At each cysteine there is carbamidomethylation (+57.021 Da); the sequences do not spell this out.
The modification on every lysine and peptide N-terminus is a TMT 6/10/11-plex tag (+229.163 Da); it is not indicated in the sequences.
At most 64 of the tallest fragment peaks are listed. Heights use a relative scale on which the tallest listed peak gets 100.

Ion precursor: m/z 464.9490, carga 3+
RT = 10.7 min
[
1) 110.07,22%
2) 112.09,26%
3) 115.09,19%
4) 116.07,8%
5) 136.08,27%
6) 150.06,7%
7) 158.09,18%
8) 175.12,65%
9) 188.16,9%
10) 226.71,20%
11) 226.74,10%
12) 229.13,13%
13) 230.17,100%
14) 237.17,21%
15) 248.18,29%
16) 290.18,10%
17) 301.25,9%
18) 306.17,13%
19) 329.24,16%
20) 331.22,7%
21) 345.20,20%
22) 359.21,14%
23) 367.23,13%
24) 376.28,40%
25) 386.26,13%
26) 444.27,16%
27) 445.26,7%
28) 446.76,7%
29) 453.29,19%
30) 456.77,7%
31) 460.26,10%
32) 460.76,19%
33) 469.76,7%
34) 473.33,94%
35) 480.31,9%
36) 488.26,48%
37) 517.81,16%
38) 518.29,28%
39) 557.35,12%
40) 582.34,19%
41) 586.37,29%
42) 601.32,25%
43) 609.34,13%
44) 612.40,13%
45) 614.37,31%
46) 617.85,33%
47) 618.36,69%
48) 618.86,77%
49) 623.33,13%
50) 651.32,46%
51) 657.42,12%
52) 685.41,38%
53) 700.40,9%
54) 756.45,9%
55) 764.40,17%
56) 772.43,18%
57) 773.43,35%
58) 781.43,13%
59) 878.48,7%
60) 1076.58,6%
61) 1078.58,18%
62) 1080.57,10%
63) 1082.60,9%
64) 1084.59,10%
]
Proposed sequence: EEYLRPK [high, 99%]
Modified residues: only the fixed ones
Chemical formula: C58[13C]8H107N13[15N]2O17
Theoretical neutral mass: 1391.8178 Da
Mass error: +5.3 ppm
Intensity explained: 37%
Bonds covered: 6 of 6
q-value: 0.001
Interpreted peaks: 376.28: y_1 +K; 473.33: y_2 +P; 237.17: y_2(2+); 453.29: y_5(2+) +YLR; 517.81: y_6(2+) +E; 359.21: b_1 +E; 488.26: b_2 +E; 651.32: b_3 +Y; 764.40: b_4 +L; 460.76: b_5(2+) +R; 612.40: y_3-NH3; 331.22: a_1; 460.26: a_2; 623.33: a_3; 112.09: imm. R-NH3; 136.08: imm. Y; 230.17: tag ion

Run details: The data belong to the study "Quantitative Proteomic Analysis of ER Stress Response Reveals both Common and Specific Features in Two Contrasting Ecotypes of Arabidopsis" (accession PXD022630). In terms of species, the sample is from Arabidopsis thaliana. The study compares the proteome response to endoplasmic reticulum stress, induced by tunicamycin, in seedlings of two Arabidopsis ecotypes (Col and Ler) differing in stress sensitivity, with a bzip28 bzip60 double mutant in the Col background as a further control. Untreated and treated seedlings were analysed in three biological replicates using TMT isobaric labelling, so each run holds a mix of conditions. Experimental condition: material: whole seedlings. Protease for the digest: trypsin. Precursors were fragmented using HCD; instrument: Q Exactive.